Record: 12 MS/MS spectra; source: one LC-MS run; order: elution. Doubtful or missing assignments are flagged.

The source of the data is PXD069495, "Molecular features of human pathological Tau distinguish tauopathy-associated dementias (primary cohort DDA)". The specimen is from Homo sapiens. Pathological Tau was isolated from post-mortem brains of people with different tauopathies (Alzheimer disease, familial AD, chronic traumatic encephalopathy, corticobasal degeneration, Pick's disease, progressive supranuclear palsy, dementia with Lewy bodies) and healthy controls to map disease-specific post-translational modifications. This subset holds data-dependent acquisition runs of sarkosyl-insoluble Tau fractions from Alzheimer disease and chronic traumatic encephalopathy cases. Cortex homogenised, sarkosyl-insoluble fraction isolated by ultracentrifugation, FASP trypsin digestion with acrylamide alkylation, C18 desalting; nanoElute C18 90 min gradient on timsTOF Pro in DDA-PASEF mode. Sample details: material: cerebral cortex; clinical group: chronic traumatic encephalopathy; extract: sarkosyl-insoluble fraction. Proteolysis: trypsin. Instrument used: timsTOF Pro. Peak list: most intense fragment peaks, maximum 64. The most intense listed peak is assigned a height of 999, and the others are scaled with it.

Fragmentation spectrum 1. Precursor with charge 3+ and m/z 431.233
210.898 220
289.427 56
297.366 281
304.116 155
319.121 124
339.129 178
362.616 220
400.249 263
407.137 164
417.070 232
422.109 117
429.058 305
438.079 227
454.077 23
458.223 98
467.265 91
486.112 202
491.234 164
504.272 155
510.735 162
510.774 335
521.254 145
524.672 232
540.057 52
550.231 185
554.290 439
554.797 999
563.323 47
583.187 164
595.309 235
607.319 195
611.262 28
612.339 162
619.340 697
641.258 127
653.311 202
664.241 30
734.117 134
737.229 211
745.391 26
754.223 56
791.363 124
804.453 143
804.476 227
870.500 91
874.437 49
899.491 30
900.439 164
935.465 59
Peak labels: none
Possible peptides: none found

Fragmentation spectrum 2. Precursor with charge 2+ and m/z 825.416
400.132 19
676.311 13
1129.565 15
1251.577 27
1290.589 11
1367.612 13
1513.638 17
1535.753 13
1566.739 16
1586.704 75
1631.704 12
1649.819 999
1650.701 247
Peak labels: none
Possible peptides: no reliable match

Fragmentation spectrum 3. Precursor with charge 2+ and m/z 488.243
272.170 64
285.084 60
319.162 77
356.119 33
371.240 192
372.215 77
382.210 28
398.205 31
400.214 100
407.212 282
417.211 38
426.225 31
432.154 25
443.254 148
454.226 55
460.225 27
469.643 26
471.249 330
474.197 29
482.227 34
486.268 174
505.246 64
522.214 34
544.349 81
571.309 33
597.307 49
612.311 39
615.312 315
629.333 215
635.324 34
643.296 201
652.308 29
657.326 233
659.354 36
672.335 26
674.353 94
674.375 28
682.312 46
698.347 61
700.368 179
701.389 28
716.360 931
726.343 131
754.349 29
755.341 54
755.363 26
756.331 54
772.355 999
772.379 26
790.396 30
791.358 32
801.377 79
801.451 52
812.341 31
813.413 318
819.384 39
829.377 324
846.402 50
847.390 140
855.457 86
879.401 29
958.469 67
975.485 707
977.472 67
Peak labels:
y3: 319.16
y4: 505.25
y7: 819.38
b3: 400.21
b4: 471.25
b5: 657.33
b6: 772.36
b7: 829.38
y7-18: 801.38
b4-17: 454.23
b6-18: 754.35
b6-17: 755.34
b7-17: 812.34
a3: 372.22
a4: 443.25
a5: 629.33
parent: 975.49
Possible peptides: {"RGWAWDGK": "90%"}
Monoisotopic mass: 974.4722 Da

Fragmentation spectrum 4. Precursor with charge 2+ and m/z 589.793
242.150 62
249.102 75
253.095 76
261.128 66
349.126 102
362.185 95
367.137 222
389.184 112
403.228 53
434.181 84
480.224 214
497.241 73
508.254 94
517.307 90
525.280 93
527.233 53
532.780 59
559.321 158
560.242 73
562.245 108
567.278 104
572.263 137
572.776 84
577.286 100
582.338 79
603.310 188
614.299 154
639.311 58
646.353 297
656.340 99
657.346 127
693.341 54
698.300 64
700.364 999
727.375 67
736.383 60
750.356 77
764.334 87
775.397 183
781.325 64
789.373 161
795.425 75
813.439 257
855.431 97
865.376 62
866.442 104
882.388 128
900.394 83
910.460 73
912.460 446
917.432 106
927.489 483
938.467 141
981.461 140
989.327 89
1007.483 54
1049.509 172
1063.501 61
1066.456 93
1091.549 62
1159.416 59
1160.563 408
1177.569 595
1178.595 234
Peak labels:
y4: 614.30
y5: 727.38
y6: 855.43
y7: 912.46
y8: 1049.51
b2-18: 249.10
b4-18: 434.18
Possible peptides: {"EHGQIEFYR": "85%"}
Monoisotopic mass: 1177.5516 Da

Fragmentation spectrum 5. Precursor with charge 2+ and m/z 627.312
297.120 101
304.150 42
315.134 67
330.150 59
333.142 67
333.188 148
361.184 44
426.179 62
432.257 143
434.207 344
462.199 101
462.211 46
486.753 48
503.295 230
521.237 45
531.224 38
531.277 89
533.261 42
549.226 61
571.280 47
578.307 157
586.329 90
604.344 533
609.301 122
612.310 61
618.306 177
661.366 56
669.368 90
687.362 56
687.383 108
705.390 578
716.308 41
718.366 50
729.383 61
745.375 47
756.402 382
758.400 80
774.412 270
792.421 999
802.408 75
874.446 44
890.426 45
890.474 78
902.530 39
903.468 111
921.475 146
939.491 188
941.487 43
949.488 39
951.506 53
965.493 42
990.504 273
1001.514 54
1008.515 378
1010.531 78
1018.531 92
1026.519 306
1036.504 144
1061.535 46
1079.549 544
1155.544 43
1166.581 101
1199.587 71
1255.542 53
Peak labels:
y5: 705.39
y6: 792.42
y7: 921.48
y8: 1008.52
y9: 1079.55
y10: 1166.58
b4: 333.14
b6: 549.23
b9^2+: 462.20
y4-18: 531.28
y5-18: 687.38
y6-18: 774.41
y7-18: 903.47
y8-18: 990.50
y9-18: 1061.54
b4-18: 315.13
parent-18^2+: 618.31
Possible peptides: {"SSASESRMSRR": "75%"}

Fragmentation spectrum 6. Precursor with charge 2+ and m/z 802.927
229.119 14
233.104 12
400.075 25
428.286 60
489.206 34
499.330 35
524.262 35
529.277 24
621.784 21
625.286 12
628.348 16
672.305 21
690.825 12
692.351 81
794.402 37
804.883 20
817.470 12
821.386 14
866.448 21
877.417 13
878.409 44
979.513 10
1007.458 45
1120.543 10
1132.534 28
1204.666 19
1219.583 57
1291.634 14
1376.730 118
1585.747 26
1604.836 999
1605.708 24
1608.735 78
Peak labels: none
Possible peptides: unidentified

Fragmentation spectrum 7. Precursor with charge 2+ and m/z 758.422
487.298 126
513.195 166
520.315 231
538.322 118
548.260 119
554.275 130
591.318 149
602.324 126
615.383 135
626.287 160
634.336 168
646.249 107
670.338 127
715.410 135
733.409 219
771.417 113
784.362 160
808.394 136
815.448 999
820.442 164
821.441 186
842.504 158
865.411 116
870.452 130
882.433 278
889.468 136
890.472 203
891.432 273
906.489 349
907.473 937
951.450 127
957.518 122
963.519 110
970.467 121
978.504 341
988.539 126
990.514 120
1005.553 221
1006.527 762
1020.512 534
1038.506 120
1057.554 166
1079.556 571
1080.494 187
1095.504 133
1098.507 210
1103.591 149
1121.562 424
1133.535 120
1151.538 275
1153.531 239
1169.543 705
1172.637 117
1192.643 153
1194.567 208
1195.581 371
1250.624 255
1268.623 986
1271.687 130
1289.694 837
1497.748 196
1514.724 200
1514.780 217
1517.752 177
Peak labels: none
Possible peptides: no peptide assigned

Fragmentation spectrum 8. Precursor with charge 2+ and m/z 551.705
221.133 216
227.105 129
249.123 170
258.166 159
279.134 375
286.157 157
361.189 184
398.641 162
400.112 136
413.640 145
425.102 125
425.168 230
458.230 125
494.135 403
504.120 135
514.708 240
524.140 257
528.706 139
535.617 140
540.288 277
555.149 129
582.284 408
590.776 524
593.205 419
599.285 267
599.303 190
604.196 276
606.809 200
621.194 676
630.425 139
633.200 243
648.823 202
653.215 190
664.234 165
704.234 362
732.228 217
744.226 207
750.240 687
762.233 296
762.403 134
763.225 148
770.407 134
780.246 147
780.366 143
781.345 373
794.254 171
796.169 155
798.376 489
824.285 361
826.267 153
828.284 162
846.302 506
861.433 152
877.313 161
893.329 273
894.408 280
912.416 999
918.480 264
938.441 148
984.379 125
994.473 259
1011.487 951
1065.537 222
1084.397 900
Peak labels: none
Possible peptides: not identified

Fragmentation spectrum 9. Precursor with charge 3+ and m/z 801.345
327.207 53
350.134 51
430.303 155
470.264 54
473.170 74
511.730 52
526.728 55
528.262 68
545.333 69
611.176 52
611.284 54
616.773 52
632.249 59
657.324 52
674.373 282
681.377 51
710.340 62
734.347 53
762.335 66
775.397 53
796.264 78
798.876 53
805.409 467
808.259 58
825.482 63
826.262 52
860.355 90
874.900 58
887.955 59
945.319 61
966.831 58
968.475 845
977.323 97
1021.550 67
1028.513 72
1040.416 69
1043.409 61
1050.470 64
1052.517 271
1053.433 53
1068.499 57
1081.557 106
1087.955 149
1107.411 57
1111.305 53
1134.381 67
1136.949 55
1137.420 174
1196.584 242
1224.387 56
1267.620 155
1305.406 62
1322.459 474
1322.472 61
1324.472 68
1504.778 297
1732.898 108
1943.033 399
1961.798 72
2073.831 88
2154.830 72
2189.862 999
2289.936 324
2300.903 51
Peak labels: none
Possible peptides: unassigned

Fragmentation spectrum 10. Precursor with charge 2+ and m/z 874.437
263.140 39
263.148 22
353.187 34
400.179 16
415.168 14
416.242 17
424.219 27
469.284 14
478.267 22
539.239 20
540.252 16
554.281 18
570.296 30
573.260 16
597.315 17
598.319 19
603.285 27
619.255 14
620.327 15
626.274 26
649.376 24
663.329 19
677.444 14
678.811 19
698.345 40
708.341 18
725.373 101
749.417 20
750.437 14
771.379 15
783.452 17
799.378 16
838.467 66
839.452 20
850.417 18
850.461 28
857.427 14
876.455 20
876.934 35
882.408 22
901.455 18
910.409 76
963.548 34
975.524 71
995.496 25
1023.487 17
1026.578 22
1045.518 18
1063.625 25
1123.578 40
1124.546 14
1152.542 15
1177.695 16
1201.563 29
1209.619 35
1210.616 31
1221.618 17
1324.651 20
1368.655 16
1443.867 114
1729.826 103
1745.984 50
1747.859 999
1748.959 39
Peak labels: none
Possible peptides: not identified

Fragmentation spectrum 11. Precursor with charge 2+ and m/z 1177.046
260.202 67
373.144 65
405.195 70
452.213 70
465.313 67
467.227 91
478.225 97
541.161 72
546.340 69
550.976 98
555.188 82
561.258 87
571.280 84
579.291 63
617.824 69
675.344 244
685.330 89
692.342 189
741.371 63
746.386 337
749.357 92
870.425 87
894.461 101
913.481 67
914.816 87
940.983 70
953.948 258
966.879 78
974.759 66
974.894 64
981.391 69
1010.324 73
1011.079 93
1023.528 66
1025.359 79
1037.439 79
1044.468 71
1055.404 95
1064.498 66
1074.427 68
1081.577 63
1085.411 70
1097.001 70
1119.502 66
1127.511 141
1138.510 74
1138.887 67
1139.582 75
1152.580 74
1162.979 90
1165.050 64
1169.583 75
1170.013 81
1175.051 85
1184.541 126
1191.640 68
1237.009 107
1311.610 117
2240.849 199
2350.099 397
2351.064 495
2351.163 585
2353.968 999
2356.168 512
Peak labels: none
Possible peptides: none found

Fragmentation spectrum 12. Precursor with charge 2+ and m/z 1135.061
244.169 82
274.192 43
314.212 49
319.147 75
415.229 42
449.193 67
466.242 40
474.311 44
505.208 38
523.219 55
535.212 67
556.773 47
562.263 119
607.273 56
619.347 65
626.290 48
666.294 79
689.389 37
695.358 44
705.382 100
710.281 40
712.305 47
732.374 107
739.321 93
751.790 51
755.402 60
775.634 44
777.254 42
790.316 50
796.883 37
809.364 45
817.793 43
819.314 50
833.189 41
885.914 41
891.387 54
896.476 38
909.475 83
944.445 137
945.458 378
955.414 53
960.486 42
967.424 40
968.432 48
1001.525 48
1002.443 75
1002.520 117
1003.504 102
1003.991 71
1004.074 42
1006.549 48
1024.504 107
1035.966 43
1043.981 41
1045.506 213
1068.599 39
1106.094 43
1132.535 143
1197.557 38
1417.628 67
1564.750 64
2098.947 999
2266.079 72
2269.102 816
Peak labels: none
Possible peptides: no peptide assigned